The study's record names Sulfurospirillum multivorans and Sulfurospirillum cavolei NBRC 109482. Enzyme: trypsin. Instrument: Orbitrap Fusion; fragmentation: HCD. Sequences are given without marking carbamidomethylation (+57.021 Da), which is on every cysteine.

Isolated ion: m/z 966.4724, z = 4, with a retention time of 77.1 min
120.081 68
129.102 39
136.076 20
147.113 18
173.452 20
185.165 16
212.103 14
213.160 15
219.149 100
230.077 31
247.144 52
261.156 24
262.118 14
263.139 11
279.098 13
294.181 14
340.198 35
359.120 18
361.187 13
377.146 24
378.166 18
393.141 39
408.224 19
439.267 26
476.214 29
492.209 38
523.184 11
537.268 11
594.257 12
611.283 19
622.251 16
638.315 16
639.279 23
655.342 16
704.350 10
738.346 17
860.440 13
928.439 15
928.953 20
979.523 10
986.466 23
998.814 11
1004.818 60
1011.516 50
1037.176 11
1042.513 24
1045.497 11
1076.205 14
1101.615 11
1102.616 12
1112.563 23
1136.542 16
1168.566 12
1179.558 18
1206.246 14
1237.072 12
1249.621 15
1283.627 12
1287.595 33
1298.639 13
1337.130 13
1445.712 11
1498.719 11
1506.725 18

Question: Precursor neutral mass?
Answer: It comes to 3861.860 Da, via (m/z − 1.00728) × 4.

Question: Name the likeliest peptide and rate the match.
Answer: VFNDYVIPNKVTDSGEIDANFFQHTPYLTEFNK 0.99

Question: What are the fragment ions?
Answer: 120.081 F immonium, 129.102 y1-H2O, 136.076 Y immonium, 147.113 y1, 185.165 int. VI-CO, 212.103 int. PN, 213.160 int. VI, 219.149 a2, 230.077 int. ND, 247.144 b2, 261.156 y2, 262.118 int. FN, 263.139 int. YV, 279.098 int. DY, 340.198 int. PNK, 361.187 b3, 377.146 int. FND, 378.166 int. DYV, 393.141 int. NDY, 408.224 y3, 439.267 int. PNKV, 476.214 b4, 492.209 int. NDYV, 537.268 y4, 611.283 a5, 622.251 b5-NH3, 638.315 y5, 639.279 b5, 655.342 int. PNKVTD, 738.346 b6, 928.953 y15++, 986.466 y16++, 1004.818 y26+++, 1011.516 y8, 1042.513 y27+++, 1045.497 b9-NH3, 1112.563 y9, 1179.558 y20++, 1206.246 y31+++, 1237.072 y21++, 1249.621 y10, 1287.595 y22++, 1337.130 y23++, 1506.725 y26++

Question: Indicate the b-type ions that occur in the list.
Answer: b2, b3, b4, b5 and b6.